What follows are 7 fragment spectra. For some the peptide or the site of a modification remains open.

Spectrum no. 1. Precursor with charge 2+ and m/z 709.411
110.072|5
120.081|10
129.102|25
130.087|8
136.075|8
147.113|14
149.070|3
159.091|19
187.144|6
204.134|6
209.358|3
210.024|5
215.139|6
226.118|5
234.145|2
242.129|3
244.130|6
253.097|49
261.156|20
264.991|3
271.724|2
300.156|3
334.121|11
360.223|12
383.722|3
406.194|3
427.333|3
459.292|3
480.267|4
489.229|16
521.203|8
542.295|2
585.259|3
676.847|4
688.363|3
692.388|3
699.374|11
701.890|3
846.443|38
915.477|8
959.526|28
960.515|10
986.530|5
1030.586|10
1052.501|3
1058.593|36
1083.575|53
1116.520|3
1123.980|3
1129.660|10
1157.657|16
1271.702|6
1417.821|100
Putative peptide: RVLSGE[Carbamidomethyl]FIVVNK (0.55); [Carbamidomethyl]-RVLSGEFIVVNK (0.10)
Fragment matches under the best match:
m/z 120.081: imm(F)
m/z 129.102: y1-H2O+
m/z 130.087: y1-NH3+
m/z 147.113: y1+
m/z 244.130: y2-NH3+
m/z 261.156: y2+
m/z 360.223: y3+
m/z 459.292: y4+
m/z 480.267: b8++
m/z 699.374: b6+
m/z 846.443: b7+
m/z 959.526: b8+
m/z 1058.593: b9+
m/z 1129.660: a10+
m/z 1157.657: b10+
m/z 1271.702: b11+

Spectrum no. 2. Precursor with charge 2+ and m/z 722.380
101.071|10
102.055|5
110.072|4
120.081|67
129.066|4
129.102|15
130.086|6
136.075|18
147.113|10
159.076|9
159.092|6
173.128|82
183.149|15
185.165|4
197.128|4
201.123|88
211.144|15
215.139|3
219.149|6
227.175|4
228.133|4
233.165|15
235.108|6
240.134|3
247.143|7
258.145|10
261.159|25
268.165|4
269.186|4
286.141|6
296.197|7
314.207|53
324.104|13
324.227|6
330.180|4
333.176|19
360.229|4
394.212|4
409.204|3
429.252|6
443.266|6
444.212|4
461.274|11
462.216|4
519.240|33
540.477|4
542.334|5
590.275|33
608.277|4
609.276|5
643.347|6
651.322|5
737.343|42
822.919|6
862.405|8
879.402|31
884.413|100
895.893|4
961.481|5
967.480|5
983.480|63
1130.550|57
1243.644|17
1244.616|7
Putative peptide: SILFVFFAGEE[Carbamidomethyl]K (0.55); SILFVFFAGE[Carbamidomethyl]EK (0.20)
Fragment matches under the best match:
m/z 101.071: int(AG-CO)
m/z 102.055: imm(E)
m/z 120.081: imm(F)
m/z 129.066: int(AG)
m/z 129.102: y1-H2O+
m/z 130.086: y1-NH3+
m/z 147.113: y1+
m/z 173.128: a2+
m/z 201.123: b2+
m/z 219.149: int(FV-CO)
m/z 227.175: int(IL)
m/z 233.165: int(LF-CO)
m/z 247.143: int(FV)
m/z 261.159: int(LF)
m/z 296.197: b3-H2O+
m/z 314.207: b3+
m/z 333.176: y2+
m/z 360.229: int(LFV)
m/z 394.212: int(FVF)
m/z 443.266: b4-H2O+
m/z 444.212: y3-H2O+
m/z 461.274: b4+
m/z 462.216: y3+
m/z 519.240: y4+
m/z 542.334: b5-H2O+
m/z 590.275: y5+
m/z 737.343: y6+
m/z 884.413: y7+
m/z 983.480: y8+
m/z 1130.550: y9+
m/z 1243.644: y10+

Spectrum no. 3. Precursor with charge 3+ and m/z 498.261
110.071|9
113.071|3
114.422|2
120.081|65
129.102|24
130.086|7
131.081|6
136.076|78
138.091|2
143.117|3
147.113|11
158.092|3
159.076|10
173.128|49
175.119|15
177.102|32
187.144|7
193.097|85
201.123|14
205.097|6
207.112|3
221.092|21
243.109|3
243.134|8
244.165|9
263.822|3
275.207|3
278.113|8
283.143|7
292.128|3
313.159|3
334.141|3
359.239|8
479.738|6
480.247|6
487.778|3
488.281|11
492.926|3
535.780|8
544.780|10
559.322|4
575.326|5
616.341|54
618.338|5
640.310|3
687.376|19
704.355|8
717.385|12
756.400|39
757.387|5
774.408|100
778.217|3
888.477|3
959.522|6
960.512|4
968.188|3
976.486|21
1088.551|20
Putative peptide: GFSIEADD[Carbamidomethyl]VNLKK (0.40); GFSIEAD[Carbamidomethyl]DVNLKK (0.30)
Fragment matches under the best match:
m/z 120.081: imm(F)
m/z 129.102: y1-H2O+
m/z 130.086: y1-NH3+
m/z 147.113: y1+
m/z 177.102: a2+
m/z 205.097: b2+
m/z 275.207: y2+
m/z 292.128: b3+
m/z 535.780: y9-H2O++
m/z 544.780: y9++
m/z 888.477: y7+
m/z 959.522: y8+
m/z 1088.551: y9+

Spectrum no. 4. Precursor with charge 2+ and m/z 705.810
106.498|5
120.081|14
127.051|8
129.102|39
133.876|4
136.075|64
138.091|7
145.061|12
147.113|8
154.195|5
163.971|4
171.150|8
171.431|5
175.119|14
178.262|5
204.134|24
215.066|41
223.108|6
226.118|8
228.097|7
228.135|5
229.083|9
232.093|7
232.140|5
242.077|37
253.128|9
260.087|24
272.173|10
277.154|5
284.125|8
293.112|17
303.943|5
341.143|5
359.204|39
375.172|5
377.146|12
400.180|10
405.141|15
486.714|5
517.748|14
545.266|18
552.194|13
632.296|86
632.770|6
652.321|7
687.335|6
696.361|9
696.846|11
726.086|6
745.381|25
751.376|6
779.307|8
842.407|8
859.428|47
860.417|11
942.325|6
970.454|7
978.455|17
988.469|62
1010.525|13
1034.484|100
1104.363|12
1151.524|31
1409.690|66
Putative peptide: [Carbamidomethyl]-DSYENLSADSPR (0.40); D[Carbamidomethyl]SYENLSADSPR (0.30)
Fragment matches under the best match:
m/z 136.075: imm(Y)
m/z 145.061: a1+
m/z 175.119: y1+
m/z 228.135: int(NL)
m/z 232.093: a2+
m/z 242.077: b2-H2O+
m/z 260.087: b2+
m/z 272.173: y2+
m/z 293.112: int(YE)
m/z 359.204: y3+
m/z 405.141: b3-H2O+
m/z 545.266: y5+
m/z 552.194: b4+
m/z 632.296: y6+
m/z 745.381: y7+
m/z 779.307: b6+
m/z 842.407: y8-NH3+
m/z 859.428: y8+
m/z 970.454: y9-H2O+
m/z 988.469: y9+
m/z 1151.524: y10+

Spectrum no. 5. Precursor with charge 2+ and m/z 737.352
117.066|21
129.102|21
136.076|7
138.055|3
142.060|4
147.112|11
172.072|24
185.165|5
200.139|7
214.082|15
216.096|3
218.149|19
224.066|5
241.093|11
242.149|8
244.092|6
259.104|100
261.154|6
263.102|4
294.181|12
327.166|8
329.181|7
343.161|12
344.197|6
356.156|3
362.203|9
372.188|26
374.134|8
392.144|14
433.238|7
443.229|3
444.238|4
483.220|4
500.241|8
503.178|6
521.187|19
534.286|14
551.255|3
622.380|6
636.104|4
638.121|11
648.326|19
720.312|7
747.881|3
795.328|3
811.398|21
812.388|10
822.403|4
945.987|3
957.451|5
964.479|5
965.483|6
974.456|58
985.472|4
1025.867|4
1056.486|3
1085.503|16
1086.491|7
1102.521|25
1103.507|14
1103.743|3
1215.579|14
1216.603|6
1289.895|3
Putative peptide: [Carbamidomethyl]-SNIQYYNTATNK (0.70)
Fragment matches:
m/z 117.066: a1+
m/z 129.102: y1-H2O+
m/z 136.076: imm(Y)
m/z 147.112: y1+
m/z 216.096: int(NT)
m/z 241.093: b2-H2O+
m/z 242.149: int(IQ)
m/z 259.104: b2+
m/z 261.154: y2+
m/z 344.197: a3+
m/z 362.203: y3+
m/z 372.188: b3+
m/z 433.238: y4+
m/z 483.220: b4-NH3+
m/z 500.241: b4+
m/z 534.286: y5+
m/z 648.326: y6+
m/z 811.398: y7+
m/z 974.456: y8+
m/z 1085.503: y9-NH3+
m/z 1102.521: y9+
m/z 1215.579: y10+

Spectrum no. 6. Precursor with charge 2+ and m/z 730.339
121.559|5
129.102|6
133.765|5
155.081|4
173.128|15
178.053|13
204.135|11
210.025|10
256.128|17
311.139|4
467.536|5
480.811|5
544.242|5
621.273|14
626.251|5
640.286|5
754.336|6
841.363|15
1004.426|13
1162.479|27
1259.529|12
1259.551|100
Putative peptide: TVPGTYSTD[Carbamidomethyl]NYGK (0.70)
Fragment matches:
m/z 129.102: y1-H2O+
m/z 155.081: int(PG)
m/z 173.128: a2+
m/z 204.135: y2+
m/z 256.128: int(PGT)
m/z 544.242: y9-H2O++
m/z 621.273: y11-H2O++
m/z 754.336: y6+
m/z 841.363: y7+
m/z 1004.426: y8+
m/z 1162.479: y10+
m/z 1259.551: y11+

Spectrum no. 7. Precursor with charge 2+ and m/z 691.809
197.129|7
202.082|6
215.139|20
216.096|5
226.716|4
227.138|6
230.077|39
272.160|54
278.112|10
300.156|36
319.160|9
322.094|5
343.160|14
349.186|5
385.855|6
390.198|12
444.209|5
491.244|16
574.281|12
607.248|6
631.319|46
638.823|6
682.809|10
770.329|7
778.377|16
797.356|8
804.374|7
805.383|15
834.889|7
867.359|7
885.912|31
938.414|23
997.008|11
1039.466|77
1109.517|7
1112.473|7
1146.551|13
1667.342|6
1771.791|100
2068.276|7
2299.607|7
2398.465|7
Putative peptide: NDITC[Carbamidomethyl]FGLNDGR picked at isotope +1 (0.75)
Fragment matches:
m/z 202.082: a2+
m/z 230.077: b2+
m/z 343.160: b3+
m/z 444.209: b4+
m/z 631.319: y6+
m/z 682.809: precursor-NH3++
m/z 778.377: y7+
m/z 938.414: y8+
m/z 1039.466: y9+

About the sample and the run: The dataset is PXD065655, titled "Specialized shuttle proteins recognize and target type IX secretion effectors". The sample derives from Flavobacterium johnsoniae. Cells cross-linked with DSSO, lysed in DDM, anti-GFP agarose pull-down, short SDS-PAGE stacking, in-gel trypsin digest; nanoLC C18 50 cm, Q Exactive Plus, data-dependent top-10 HCD, label-free quantification. Proteolysis: trypsin. Analysis was carried out on Q Exactive Plus. Note that fragments of known charge are reported as if singly charged.